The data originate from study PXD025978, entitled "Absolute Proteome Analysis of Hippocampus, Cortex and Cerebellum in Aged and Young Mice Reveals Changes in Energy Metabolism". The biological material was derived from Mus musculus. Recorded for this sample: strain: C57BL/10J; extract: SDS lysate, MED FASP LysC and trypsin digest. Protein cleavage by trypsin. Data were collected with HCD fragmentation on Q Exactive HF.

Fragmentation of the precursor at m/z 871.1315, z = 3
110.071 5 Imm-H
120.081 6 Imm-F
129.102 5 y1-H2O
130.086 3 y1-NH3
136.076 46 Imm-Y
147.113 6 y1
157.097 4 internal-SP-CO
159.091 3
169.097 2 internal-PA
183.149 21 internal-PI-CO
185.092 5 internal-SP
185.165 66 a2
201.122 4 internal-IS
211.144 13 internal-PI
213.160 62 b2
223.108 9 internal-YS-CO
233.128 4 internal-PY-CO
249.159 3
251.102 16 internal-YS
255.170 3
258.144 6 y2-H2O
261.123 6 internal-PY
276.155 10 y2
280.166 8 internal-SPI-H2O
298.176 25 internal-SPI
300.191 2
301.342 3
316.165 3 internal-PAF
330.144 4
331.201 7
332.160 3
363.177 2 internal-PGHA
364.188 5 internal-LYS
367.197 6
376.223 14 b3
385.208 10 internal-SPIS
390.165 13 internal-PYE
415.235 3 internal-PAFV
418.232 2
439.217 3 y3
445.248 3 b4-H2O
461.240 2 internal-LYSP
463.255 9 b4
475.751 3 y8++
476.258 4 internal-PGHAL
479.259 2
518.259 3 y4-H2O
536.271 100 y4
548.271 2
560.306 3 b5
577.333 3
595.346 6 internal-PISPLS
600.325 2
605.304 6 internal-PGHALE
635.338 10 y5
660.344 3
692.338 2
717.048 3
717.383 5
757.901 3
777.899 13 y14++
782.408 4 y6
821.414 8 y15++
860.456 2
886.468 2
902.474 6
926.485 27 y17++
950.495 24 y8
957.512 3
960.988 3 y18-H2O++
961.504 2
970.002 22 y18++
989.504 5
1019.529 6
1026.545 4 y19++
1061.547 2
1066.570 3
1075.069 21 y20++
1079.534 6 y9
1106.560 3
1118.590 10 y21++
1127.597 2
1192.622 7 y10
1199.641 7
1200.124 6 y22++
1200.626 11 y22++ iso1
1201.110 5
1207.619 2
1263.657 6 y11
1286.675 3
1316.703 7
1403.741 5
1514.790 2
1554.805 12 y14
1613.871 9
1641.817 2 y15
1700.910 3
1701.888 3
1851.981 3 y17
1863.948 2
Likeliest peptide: VLYSPISPLSPGHALEPAFVPYEK (prob. 99%)
Modifications: none | Formula: C125H187N27O34 | Calculated mass: 2610.3734 Da | Precursor error: -0.3 ppm | Protein: Protein piccolo (Pclo, Q9QYX7) | Residues: 3552-3575 | Organism: Mus musculus